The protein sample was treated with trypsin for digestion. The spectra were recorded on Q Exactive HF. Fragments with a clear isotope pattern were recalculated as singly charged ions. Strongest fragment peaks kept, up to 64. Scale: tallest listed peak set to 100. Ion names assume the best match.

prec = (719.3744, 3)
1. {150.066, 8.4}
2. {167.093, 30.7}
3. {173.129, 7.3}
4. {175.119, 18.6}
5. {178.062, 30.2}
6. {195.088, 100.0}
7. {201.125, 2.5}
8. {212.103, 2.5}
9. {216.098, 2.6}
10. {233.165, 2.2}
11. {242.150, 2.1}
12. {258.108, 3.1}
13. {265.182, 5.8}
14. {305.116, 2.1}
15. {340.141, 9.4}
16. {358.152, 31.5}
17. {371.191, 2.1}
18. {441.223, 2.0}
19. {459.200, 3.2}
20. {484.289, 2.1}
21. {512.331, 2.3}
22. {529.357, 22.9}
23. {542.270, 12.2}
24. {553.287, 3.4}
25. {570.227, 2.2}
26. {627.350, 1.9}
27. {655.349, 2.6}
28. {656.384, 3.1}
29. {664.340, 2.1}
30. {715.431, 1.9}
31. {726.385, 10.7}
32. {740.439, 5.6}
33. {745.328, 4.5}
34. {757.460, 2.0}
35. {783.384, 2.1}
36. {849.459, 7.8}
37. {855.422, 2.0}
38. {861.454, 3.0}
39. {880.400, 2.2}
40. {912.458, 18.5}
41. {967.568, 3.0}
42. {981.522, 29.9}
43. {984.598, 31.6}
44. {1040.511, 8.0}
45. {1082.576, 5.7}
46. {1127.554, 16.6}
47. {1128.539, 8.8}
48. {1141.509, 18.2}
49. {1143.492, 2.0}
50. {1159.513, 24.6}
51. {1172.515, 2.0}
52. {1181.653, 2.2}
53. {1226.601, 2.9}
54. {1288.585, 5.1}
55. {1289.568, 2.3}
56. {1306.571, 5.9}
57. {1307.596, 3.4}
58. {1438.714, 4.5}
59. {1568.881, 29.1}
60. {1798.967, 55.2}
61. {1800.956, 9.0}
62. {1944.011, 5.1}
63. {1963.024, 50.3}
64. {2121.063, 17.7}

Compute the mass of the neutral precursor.
Mass (neutral) 2155.101 Da, computed as (m/z − 1.00728) × 3.

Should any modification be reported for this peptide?
No modification to report.

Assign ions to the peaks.
- a(2), 167.093
- y(1), 175.119
- b(2), 195.088
- int(EGA), 258.108
- y(4)^2, 265.182
- b(3)-H2O, 340.141
- b(3), 358.152
- int(GAEL), 371.191
- b(4), 459.200
- y(8)-NH3^2, 484.289
- y(4)-NH3, 512.331
- y(4), 529.357
- b(5)-H2O, 570.227
- y(5)-NH3, 627.350
- y(11)^2, 656.384
- y(6)-NH3, 740.439
- y(6), 757.460
- y(15)^2, 849.459
- y(8)-NH3, 967.568
- y(17)^2, 981.522
- y(8), 984.598
- b(11), 1172.515
- y(10)-NH3, 1181.653
- y(14), 1568.881
- y(16), 1798.967
- y(17)-H2O, 1944.011

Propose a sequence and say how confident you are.
GHYTEGAELVDQVLDVVRR
Match confidence: confident
Lower-ranked matches: none close

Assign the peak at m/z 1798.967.
The peak at m/z 1798.967 is assigned to y(16), which represents the last 16 residues (TEGAELVDQVLDVVRR), charge 1+.

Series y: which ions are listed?
y1, y4, y6, y8, y11, y14, y15, y16 and y17.

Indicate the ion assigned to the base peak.
m/z 195.088: b(2), the first 2 residues (GH), charge 1+.